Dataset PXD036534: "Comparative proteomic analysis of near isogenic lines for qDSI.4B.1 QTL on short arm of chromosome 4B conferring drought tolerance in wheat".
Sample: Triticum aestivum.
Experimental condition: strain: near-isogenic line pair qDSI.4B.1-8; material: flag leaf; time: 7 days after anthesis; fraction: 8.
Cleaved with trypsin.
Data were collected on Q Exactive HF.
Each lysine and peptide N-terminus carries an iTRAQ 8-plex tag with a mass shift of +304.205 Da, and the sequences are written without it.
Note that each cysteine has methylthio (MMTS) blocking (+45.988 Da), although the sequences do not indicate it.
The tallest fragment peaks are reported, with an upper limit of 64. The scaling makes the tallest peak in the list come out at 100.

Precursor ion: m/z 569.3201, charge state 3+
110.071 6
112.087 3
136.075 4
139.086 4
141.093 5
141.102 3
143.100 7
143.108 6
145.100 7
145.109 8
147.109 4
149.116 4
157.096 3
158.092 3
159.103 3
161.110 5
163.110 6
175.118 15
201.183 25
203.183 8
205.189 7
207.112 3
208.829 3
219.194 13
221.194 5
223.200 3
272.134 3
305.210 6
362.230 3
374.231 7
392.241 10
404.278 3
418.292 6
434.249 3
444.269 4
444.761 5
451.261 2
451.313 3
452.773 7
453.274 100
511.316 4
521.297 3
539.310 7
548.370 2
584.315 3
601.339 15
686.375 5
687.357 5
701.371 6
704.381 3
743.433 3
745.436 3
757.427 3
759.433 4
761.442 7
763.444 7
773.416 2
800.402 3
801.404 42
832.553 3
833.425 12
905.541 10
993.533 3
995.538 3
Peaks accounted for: 112.087 = immonium R-NH3, 158.092 = y1-NH3, 175.118 = y1, 272.134 = y2-NH3, 305.210 = tag ion, 392.241 = b1, 444.269 = y5-H2O++, 444.761 = y5-NH3++, 453.274 = y5++, 511.316 = a2, 521.297 = b2-H2O, 539.310 = b2, 686.375 = b3, 801.404 = b4, 905.541 = y5
What it could be:
* SFFDPSKNR (prob. 0.99)
Monoisotopic mass: 1704.9409 Da
Mass error: -1.4 ppm
Cleavages seen: 5 of 8
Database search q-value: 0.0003
Residues the ladder does not order: P5-N8